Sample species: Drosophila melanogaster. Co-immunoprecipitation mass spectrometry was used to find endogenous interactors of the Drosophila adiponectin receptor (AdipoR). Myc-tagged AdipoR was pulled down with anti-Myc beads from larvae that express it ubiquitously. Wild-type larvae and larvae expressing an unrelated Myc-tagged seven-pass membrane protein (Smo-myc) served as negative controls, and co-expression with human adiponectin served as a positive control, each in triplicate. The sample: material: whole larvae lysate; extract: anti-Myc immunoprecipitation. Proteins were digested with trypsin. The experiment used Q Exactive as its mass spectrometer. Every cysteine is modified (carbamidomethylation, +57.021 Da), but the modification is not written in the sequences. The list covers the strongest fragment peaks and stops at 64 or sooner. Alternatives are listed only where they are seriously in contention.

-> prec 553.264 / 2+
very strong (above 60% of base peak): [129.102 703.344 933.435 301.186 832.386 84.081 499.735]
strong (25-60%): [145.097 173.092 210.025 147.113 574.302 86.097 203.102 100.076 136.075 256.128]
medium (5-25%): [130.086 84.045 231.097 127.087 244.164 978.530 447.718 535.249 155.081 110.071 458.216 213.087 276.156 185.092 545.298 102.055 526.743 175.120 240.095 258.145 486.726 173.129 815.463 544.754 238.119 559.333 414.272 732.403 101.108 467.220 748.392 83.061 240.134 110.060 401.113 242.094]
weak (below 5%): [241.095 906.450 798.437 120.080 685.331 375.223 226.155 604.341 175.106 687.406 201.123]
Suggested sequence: ATTEECIGPK
Assignment confidence: 0.99
Explained intensity: 67%; Neutral mass: 1104.513 Da; Order not fixed by the main ion series: A1-T2
Fragment annotation: y1 = 147.113; y2 = 244.164; y3 = 301.186; y4 = 414.272; y5 = 574.302; y6 = 703.344; y7 = 832.386; y8 = 933.435; y8 2+ = 467.220; b2 = 173.092; y1-H2O = 129.102; y1-NH3 = 130.086; y2-H2O = 226.155; y6-H2O = 685.331; y8-H2O 2+ = 458.216; b2-H2O = 155.081; b3-H2O = 256.128; a2 = 145.097; precursor-NH3 2+ = 544.754; int(TT-CO) = 175.106; int(TT-H2O) = 185.092; int(TT) = 203.102; int(TE-H2O) = 213.087; int(TE) = 231.097; imm. E-H2O = 84.045; imm. K-NH3 = 84.081; imm. L/I = 86.097; imm. K = 101.108; imm. E = 102.055
Apparently also in the isolation window: KYQQALVEK, charge 2, m/z 553.81; its peaks: y2 = 276.156; y3 = 375.223; y6 = 687.406; b6 = 732.403; y7 = 815.463; y8 = 978.530